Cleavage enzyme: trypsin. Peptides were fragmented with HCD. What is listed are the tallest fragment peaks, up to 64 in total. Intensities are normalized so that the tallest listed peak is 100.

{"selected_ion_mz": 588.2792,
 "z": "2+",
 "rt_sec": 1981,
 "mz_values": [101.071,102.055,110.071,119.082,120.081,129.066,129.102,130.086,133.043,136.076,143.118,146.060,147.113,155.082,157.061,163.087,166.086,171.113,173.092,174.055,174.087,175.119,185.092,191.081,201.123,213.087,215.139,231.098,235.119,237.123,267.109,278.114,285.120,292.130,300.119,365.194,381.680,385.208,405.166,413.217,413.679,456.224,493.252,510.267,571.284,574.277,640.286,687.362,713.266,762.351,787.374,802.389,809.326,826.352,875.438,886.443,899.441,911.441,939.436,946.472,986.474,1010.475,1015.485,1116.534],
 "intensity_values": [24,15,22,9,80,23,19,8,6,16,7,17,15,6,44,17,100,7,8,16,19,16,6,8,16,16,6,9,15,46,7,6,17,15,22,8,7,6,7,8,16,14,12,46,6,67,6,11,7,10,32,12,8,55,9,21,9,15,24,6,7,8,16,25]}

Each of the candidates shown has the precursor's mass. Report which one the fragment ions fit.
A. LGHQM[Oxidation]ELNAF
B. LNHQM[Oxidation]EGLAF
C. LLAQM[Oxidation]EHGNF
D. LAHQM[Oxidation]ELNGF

Best fit: B
Matched b and y ion counts: 5 for A, 9 for B, 2 for C and 2 for D.

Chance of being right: 99%
Assignments:
* 101.071 = Imm-Q
* 102.055 = Imm-E
* 110.071 = Imm-H
* 120.081 = Imm-F
* 166.086 = y1
* 237.123 = y2
* 365.194 = b3
* 405.166 = b7-NH3++
* 413.679 = b7++
* 493.252 = b4
* 640.286 = b5
* 762.351 = b7-CH4SO
* 809.326 = b7-NH3
* 826.352 = b7
* 875.438 = b8-CH4SO
* 911.441 = a8
* 939.436 = b8
* 946.472 = b9-CH4SO
* 1010.475 = b9